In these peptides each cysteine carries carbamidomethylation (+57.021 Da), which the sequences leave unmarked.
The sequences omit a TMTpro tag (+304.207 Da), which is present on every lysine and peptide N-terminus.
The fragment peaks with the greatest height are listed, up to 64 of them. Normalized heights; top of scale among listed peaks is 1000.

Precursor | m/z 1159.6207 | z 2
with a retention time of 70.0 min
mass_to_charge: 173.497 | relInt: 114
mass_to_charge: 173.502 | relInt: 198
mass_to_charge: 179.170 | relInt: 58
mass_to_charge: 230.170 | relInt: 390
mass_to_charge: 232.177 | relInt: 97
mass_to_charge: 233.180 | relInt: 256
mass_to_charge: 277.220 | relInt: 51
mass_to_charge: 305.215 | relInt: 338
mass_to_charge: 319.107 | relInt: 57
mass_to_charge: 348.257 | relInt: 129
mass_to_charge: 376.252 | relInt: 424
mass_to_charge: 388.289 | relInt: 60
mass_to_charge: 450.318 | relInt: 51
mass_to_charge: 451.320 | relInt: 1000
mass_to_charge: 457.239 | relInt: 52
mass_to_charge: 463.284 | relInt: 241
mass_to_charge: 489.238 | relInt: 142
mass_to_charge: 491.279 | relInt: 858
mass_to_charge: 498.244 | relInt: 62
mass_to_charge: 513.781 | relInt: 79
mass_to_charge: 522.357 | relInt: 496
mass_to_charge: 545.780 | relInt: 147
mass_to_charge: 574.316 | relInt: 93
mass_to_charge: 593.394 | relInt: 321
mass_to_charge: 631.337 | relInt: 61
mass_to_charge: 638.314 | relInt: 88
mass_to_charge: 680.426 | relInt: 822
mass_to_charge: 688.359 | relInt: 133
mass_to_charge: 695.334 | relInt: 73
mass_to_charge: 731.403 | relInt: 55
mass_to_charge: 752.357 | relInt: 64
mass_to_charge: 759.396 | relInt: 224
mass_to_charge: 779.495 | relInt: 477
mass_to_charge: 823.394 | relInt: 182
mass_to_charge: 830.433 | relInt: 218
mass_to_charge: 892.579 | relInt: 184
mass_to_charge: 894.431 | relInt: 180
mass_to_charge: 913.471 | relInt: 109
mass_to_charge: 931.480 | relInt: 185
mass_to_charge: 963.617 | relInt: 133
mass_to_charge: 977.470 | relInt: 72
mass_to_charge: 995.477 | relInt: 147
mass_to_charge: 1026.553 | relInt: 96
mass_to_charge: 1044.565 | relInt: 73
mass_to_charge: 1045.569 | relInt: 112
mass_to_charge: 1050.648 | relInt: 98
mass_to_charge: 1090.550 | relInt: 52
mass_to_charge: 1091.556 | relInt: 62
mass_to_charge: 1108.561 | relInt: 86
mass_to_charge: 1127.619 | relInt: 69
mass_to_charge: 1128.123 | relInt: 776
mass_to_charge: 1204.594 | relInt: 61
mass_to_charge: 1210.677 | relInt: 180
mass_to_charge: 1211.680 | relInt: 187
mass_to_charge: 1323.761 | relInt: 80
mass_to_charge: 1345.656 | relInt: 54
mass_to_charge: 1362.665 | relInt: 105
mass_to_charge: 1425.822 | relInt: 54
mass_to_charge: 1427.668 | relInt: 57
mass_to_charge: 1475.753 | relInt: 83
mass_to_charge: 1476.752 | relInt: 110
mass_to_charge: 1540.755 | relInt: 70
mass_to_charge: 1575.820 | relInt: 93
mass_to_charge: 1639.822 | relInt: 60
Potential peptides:
1) ADM(ox)GGAATICSAIVSAAK [0.99]
Chemical formula: C85[13C]14H170N22[15N]4O32S2; Monoisotopic mass: 2317.2267 Da; Precursor error: +0.1 ppm; Matched intensity: 72%; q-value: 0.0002; Protein's organism: Rattus norvegicus; Residues whose order the peaks leave open: none
Annotated peaks: y1 (451.32); y2 (522.36); y3 (593.39); y4 (680.43); y5 (779.50); y6 (892.58); y7 (963.62); y8 (1050.65); y9 (1210.68); y10 (1323.76); b1 (376.25); b2 (491.28); b3 (638.31); b4 (695.33); b5 (752.36); b6 (823.39); b7 (894.43); b8 (995.48); b9 (1108.56); b3-64 (574.32); b4-64 (631.34); b5-64 (688.36); b6-64 (759.40); b7-64 (830.43); b8-64 (931.48); b8-18 (977.47); b9-64 (1044.57); b9-18 (1090.55); b10-64 (1204.59); b12-64 (1362.67); b13-64 (1475.75); a1 (348.26); a2 (463.28); parent-64^2 (1127.62); internal CSA (319.11); intact tag (305.22); b9-18+i (1091.56); y9+i (1211.68); b13-64+i (1476.75)

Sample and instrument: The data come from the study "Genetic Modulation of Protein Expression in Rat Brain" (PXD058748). The biological material was derived from Rattus norvegicus. Sample details: material: whole brain. Peptides were produced with trypsin as the protease. The measurements used Orbitrap Fusion as the mass spectrometer and HCD for fragmentation.